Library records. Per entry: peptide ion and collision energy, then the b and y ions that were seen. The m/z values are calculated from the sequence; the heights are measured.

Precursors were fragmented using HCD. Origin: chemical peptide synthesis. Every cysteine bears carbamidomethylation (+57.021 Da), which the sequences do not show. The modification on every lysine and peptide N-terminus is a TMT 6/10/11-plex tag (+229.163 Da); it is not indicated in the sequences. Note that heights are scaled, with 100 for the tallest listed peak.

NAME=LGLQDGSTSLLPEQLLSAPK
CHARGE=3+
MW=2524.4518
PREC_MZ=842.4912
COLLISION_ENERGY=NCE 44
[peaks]
316.20:2 <y(4)++>
343.25:16 <b(1)>
376.28:29 <y(1)>
400.28:12 <b(2)>
473.33:100 <y(2)>
513.36:27 <b(3)>
544.37:14 <y(3)>
631.40:23 <y(4)>
641.42:19 <b(4)>
744.48:12 <y(5)>
756.45:31 <b(5)>
813.47:18 <b(6)>
857.57:3 <y(6)>
900.50:14 <b(7)>
1001.55:12 <b(8)>
1088.58:25 <b(9)>
1201.66:18 <b(10)>
1211.72:2 <y(9)>
1314.75:11 <b(11)>
END

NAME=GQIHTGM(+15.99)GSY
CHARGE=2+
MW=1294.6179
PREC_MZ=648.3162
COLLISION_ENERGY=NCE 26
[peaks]
383.72:9 <b(5)++>
412.23:17 <b(6)++>
415.25:7 <b(2)>
473.17:5 <y(4)>
485.75:77 <b(7)++>
514.26:46 <b(8)++>
528.33:39 <b(3)>
530.19:21 <y(5)>
557.78:100 <b(9)++>
631.24:40 <y(6)>
665.39:93 <b(4)>
766.44:51 <b(5)>
768.30:22 <y(7)>
823.46:15 <b(6)>
END

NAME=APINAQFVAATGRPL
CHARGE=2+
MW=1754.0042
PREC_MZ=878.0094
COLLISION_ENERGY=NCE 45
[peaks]
229.15:68 <y(2)>
301.21:100 <b(1)>
343.20:2 <y(7)++>
385.26:5 <y(3)>
398.26:22 <b(2)>
442.28:9 <y(4)>
511.34:21 <b(3)>
543.32:5 <y(5)>
625.39:39 <b(4)>
685.40:9 <y(7)>
696.42:19 <b(5)>
784.47:8 <y(8)>
824.48:23 <b(6)>
931.54:6 <y(9)>
971.55:8 <b(7)>
1059.59:4 <y(10)>
1070.62:2 <b(8)>
1130.63:5 <y(11)>
1141.66:1 <b(9)>
1244.67:7 <y(12)>
1357.76:2 <y(13)>
1454.81:6 <y(14)>
END

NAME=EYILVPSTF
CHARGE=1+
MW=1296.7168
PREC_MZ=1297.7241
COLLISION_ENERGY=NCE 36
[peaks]
267.13:1 <y(2)>
359.21:30 <b(1)>
451.22:2 <y(4)>
522.28:80 <b(2)>
635.36:100 <b(3)>
748.44:64 <b(4)>
847.51:7 <b(5)>
END

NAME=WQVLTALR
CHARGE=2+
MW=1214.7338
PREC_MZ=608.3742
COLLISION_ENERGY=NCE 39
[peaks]
175.12:100 <y(1)>
288.20:4 <y(2)>
359.24:10 <y(3)>
416.25:40 <b(1)>
460.29:14 <y(4)>
544.31:57 <b(2)>
573.37:20 <y(5)>
643.38:69 <b(3)>
672.44:27 <y(6)>
756.46:47 <b(4)>
800.50:52 <y(7)>
857.51:41 <b(5)>
928.55:32 <b(6)>
1041.63:17 <b(7)>
END